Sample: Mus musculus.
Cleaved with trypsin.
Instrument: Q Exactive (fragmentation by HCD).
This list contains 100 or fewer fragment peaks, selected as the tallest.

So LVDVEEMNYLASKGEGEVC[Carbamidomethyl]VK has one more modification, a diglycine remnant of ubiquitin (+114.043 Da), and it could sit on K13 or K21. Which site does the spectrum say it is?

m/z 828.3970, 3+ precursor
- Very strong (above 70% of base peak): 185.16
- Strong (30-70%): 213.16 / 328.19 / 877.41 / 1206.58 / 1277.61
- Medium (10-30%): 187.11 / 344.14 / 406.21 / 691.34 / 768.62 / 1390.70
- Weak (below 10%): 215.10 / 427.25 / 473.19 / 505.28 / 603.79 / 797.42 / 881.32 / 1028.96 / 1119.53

LVDVEEMNYLASK[GG]GEGEVC[Carbamidomethyl]VK, modified at K13. The assignment to K13 agrees with y3 at 406.21, y6 at 691.34 and y8 at 877.41, while the assignment to K21 does not.

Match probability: 99%
Fragment matches: {"a2": 185.16, "int VD-CO": 187.11, "b2": 213.16, "int VD": 215.10, "b3": 328.19, "int DVE": 344.14, "y3": 406.21, "b4": 427.25, "int DVEE": 473.19, "y4": 505.28, "y10++": 603.79, "y6": 691.34, "y8": 877.41, "y17++": 1028.96, "y9": 1119.53, "b11": 1277.61, "y12": 1390.70}